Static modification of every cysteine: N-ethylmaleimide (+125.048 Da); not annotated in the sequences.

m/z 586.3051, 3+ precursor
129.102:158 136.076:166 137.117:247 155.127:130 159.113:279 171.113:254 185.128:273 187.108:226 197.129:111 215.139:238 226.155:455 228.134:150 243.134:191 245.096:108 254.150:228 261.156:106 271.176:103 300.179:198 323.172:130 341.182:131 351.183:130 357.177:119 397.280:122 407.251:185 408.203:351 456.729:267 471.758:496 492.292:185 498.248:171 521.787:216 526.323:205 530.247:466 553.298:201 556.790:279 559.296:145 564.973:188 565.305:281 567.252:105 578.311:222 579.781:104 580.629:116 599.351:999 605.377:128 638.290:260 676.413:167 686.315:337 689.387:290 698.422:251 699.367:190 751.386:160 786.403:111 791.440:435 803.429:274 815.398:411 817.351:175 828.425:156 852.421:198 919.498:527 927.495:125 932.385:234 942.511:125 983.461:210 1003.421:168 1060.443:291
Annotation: 129.102 = y(1)-H2O, 187.108 = y(2)-NH3, 254.150 = int. VPG, 261.156 = y(3), 300.179 = y(7)^2, 351.183 = b(5)^2, 407.251 = b(3), 408.203 = b(6)^2, 456.729 = b(7)^2, 471.758 = y(10)^2, 530.247 = b(8)^2, 564.973 = precursor-CH4SO^3, 565.305 = precursor-CH4SO^3 iso1, 579.781 = b(9)^2, 580.629 = precursor-NH3^3, 599.351 = y(7), 698.422 = y(8), 815.398 = b(6), 828.425 = y(9)-NH3, 942.511 = y(10)
Likeliest peptide: RIHFM[Oxidation]NPM[Oxidation]VPGLAGGK
Conf.: probable, 90%
Modifications: oxidation on M5 and oxidation on M8
Formula: C77H125N23O20S2
Precursor mass error: +1.3 ppm
Intensity explained: 37%
Cleavages seen: 7 of 15
Protein: Tyrosine--tRNA ligase (TyrRS, Q9VV60)
Position in protein: 206-221
Species: Drosophila melanogaster
Neutral mass: 1755.893 Da
Residues the ladder does not order: R1-H3, F4-M5, P10-A13, G14-K16

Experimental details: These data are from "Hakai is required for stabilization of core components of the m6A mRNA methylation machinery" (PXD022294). The sample analysed here came from Drosophila melanogaster. Conditions of this sample: strain: S2R+; material: cells; silac mix: Hakai knockdown (heavy) vs lacZ control knockdown (light), forward. Proteolysis was carried out with trypsin. Acquisition: HCD on Q Exactive Plus.